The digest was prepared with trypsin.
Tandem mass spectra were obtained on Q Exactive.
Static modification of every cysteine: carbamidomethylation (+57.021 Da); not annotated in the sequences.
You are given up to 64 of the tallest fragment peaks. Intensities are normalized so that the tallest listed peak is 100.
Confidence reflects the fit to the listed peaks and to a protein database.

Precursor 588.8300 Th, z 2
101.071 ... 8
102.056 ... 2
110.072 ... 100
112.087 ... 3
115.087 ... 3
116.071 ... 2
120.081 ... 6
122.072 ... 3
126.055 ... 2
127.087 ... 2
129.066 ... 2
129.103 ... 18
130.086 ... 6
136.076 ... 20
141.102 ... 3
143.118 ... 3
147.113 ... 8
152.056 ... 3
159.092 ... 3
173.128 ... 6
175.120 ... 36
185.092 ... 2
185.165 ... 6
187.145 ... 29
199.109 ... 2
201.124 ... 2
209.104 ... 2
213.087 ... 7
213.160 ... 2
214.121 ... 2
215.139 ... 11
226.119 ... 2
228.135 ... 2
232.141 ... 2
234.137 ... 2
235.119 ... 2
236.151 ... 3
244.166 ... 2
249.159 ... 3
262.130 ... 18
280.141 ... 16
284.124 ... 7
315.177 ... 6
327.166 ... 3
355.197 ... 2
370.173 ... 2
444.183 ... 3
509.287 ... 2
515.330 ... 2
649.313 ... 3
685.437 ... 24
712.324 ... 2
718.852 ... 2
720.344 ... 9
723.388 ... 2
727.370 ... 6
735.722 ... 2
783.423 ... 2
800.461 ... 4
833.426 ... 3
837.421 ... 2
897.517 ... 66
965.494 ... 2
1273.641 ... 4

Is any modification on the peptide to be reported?
Nope.

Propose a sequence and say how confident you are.
AAHPDAVNLLR
Assignment confidence: 0.99

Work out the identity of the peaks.
110.072 imm H, 897.517 y8, 175.120 y1, 685.437 y6, 262.130 b3-H2O, 280.141 b3, 213.087 int. PD, 284.124 int. PDA, 800.461 y7, 115.087 a2, 112.087 imm R-NH3, 228.135 int. NL, 515.330 y4, 214.121 int. VN, 235.119 int. HP, 209.104 int. AH, 185.092 int. PD-CO